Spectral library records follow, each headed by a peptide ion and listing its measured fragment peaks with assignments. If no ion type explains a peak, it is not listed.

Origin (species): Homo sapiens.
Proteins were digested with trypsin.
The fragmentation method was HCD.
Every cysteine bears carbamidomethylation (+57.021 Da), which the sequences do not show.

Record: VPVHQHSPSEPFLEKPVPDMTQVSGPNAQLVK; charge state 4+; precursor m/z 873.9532
385.231: 8 <y7++>;
487.321: 4 <y4>;
540.762: 6 <b10-H2O++>;
549.768: 14 <b10++>;
558.357: 4 <y5>;
561.312: 4 <b5>;
561.818: 5 <y11-H2O++>;
562.318: 5 <y11-H2O++ isotope>;
573.231: 6 <PDMTQ internal>;
598.293: 5 <b11++>;
598.796: 5 <b11++ isotope>;
671.828: 10 <b12++>;
698.370: 8 <b6>;
728.373: 7 <b13++>;
751.371: 8 <b20+++>;
767.397: 11 <b7-H2O>;
769.460: 29 <y7>;
785.065: 5 <b21+++>;
785.401: 21 <b7>;
792.892: 8 <b14++>;
826.475: 42 <y8>;
856.949: 6 <b15++>;
913.507: 100 <y9>;
955.001: 14 <b17++>;
955.501: 19 <b17++ isotope>;
1012.578: 32 <y10>;
1061.048: 6 <b19++>;
1080.518: 5 <b10-H2O>;
1098.529: 24 <b10>;
1123.596: 4 <y11-NH3>;
1126.558: 9 <b20++>;
1140.618: 9 <y11>;
1168.070: 8 <b21-H2O++>;
1168.576: 14 <b21-NH3++>;
1177.081: 8 <b21++>;
1177.584: 14 <b11-H2O>;
1178.568: 5 <b11-NH3>;
1241.121: 12 <b22++>;
1342.650: 4 <b12>;
1584.763: 6 <b14>
Est. probability: 99%

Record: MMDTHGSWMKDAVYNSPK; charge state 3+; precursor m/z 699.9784
104.053: 44 <immonium M>;
110.071: 33 <immonium H>;
129.102: 100 <y1-H2O>;
130.086: 19 <y1-NH3>;
136.076: 19 <immonium Y>;
147.113: 31 <y1>;
235.093: 31 <a2>;
244.165: 36 <y2>;
263.088: 9 <b2>;
331.197: 11 <y3>;
445.241: 8 <y4>;
511.271: 8 <y9++>;
608.305: 26 <y5>;
741.853: 14 <y13++>;
760.275: 9 <b7>;
778.410: 19 <y7>;
810.385: 16 <y14++>;
860.905: 10 <y15++>;
861.413: 12 <y15++ isotope>;
893.436: 46 <y8>;
918.427: 29 <y16++>;
946.353: 15 <b8>;
983.944: 20 <y17++>;
1021.531: 15 <y9>;
1077.397: 15 <b9>
Est. probability: 99%